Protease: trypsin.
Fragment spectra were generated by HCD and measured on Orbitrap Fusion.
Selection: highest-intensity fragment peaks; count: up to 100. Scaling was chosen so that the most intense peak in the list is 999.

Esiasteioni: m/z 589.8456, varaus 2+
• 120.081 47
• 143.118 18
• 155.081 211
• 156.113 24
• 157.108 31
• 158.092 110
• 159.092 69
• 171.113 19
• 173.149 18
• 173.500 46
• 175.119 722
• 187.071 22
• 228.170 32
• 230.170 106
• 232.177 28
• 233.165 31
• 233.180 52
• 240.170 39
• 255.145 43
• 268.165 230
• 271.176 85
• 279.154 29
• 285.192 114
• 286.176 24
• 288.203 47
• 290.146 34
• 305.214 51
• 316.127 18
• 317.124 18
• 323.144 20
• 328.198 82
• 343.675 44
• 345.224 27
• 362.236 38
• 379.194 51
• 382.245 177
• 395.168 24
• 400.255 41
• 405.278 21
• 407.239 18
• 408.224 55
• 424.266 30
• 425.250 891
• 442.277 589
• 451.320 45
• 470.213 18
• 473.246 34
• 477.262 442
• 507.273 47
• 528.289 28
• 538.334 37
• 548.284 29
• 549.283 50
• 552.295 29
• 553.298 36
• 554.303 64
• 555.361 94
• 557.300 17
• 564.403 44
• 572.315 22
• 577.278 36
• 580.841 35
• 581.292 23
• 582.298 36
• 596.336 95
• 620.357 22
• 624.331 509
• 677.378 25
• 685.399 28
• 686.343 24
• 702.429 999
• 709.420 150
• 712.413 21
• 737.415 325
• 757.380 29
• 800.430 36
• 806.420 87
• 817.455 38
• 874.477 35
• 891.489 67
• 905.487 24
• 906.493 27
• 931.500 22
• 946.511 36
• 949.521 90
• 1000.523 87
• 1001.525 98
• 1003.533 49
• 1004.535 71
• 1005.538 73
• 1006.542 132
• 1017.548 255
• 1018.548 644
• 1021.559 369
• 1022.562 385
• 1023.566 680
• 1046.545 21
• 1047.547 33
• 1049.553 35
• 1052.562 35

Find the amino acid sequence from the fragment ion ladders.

Precursor at m/z 589.8456 and 2+, hence neutral mass 1177.677 Da.

y series, read from the C-terminus, starting from water plus a proton (19.018):
y1 175.119: +156.101 = R
y2 288.203: +113.084 = L/I
y3 345.224: +57.021 = G
y4 442.277: +97.053 = P
y5 555.361: +113.084 = L/I
y6 702.429: +147.068 = F
y7 817.455: +115.026 = D
From the final y ion to the whole peptide (MH+): 361.23 = G with the terminal +304.21

Beginning at a proton (1.007), read the b ions from the N-terminus:
b1 362.236: +361.229 = G with the terminal +304.21
b2 477.262: +115.026 = D
b3 624.331: +147.069 = F
b4 737.415: +113.084 = L/I
b6 891.489: +154.074 = a gap that may be G + P (this step gives no order)
MH+ less water exceeds the last b ion by 269.18, corresponding to a gap that may be L/I + R (this step gives no order)

Match: (+304.21)-GDFIPGLR, calculated mass 1177.678 Da. Caveat: nothing in these steps tells L from I.

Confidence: near certain
Assignments: 120.081 immonium F | 143.118 internal-GL-CO | 155.081 internal-PG | 157.108 y1-H2O | 158.092 y1-NH3 | 171.113 internal-GL | 175.119 y1 | 268.165 internal-IPG | 271.176 y2-NH3 | 288.203 y2 | 305.214 intact tag | 328.198 y3-NH3 | 345.224 y3 | 362.236 b1 | 424.266 y4-H2O | 425.250 y4-NH3 | 442.277 y4 | 477.262 b2 | 538.334 y5-NH3 | 555.361 y5 | 580.841 precursor-H2O²⁺ | 596.336 a3 | 624.331 b3 | 685.399 y6-NH3 | 702.429 y6 | 709.420 a4 | 737.415 b4 | 800.430 y7-NH3 | 817.455 y7 | 891.489 b6